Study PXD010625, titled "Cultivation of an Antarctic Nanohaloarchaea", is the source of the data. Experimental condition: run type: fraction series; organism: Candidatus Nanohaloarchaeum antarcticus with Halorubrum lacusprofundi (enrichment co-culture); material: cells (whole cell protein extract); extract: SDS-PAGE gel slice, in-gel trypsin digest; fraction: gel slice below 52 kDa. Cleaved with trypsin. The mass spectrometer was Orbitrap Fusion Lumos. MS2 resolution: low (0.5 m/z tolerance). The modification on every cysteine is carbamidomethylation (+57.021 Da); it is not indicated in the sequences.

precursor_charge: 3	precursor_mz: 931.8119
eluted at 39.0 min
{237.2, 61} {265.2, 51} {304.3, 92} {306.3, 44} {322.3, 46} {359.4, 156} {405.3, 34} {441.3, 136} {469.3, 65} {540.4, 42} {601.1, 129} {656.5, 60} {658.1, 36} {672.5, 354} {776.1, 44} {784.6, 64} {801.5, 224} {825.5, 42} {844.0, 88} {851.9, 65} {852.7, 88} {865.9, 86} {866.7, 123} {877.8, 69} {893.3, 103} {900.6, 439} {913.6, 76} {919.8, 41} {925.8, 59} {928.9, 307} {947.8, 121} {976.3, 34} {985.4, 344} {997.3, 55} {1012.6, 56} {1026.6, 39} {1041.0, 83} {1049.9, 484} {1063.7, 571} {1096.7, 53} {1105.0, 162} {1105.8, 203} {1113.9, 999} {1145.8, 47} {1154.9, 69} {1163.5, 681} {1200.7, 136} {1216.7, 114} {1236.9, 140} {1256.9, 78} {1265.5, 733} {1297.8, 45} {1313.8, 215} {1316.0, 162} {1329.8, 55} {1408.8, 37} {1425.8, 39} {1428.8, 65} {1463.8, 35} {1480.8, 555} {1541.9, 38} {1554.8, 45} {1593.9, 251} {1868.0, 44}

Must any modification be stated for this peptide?
The answer is no.

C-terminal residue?
Arginine, i.e. R.

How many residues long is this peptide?
Peptide length = 24 residues.

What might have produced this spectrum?
YTGFVQEIASRIDIHYVEPTDALR - 0.99

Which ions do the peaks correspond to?
237.2: a2
265.2: b2
304.3: b3-18
322.3: b3
359.4: y3
441.3: a4
469.3: b4
540.4: a5
601.1: y10(2+)
672.5: y6
776.1: y20(3+)
801.5: y7
825.5: b7
844.0: y22(3+)
865.9: b15(2+)
893.3: y15(2+)
900.6: y8
928.9: y16(2+)
947.8: b16(2+)
976.3: y17-18(2+)
985.4: y17(2+)
997.3: b17(2+)
1041.0: y18-18(2+) or y18-17(2+)
1049.9: y18(2+)
1063.7: y9
1096.7: b10
1105.0: y19-18(2+) or y19-17(2+)
1113.9: y19(2+)
1163.5: y20(2+)
1200.7: y10
1236.9: y21(2+)
1265.5: y22(2+)
1313.8: y11
1316.0: y23(2+)
1428.8: y12
1463.8: b13-17
1480.8: b13
1541.9: y13
1593.9: b14